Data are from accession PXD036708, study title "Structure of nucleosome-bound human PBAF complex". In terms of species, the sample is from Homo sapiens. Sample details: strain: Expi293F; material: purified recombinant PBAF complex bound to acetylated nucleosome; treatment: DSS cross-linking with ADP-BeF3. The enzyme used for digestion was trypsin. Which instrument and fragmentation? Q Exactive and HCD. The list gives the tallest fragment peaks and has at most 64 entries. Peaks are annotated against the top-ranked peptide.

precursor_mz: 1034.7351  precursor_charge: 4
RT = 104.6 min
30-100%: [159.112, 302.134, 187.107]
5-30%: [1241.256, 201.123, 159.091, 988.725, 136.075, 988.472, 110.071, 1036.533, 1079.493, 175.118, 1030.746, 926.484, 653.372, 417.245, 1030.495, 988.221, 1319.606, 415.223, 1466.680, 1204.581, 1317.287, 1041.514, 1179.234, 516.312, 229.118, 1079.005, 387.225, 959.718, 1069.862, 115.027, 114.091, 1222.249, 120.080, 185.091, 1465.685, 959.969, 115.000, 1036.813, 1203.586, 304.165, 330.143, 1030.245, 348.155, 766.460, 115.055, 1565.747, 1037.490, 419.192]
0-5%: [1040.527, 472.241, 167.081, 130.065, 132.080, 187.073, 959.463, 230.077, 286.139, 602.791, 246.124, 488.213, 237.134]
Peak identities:
175.118	y1
304.165	y2
417.245	y3
516.312	y4
653.372	y5
766.460	y6
926.484	y7
1041.514	y8
1204.581	y9
602.791	y9^2
1319.606	y10
1466.680	y11
1079.493	y17^2
1069.862	y26^3
1179.234	y29^3
1222.249	y30^3
1241.256	y31^3
959.463	y32^4
1317.287	y33^3
988.221	y33^4
187.107	b2
302.134	b3
415.223	b4
472.241	b5
159.112	a2
387.225	a4
1030.245	p-H2O^4
1030.495	p-NH3^4
167.081	PS-H2O internal
185.091	PS internal
187.073	GE internal
201.123	VT internal
229.118	DL internal
230.077	DN internal
237.134	HV internal
286.139	DLG internal
330.143	PSY-H2O internal
348.155	PSY internal
419.192	PSYA internal
110.071	imm H
120.080	imm F
136.075	imm Y
159.091	imm W
959.718	y32^4 isotope
959.969	y32^4 2nd isotope
988.472	y33^4 isotope
988.725	y33^4 2nd isotope
1030.746	p-NH3^4 isotope
Best hit: SVDLGEDNVTEQTNHIIIPSYASWFDYN[Deamidated]C[Carbamidomethyl]IHVIER
Est. probability: 0.98
Not ruled out: none found
Precursor mass error: -3.8 ppm; Intensity explained: 87%; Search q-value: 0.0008; Protein match: SWI/SNF complex subunit SMARCC1 (SMARCC1, Q92922); Position in protein: 434-468; Taxon: Homo sapiens; Order not fixed by the main ion series: S1-V2, D7-V9, T10-I18, P19-W24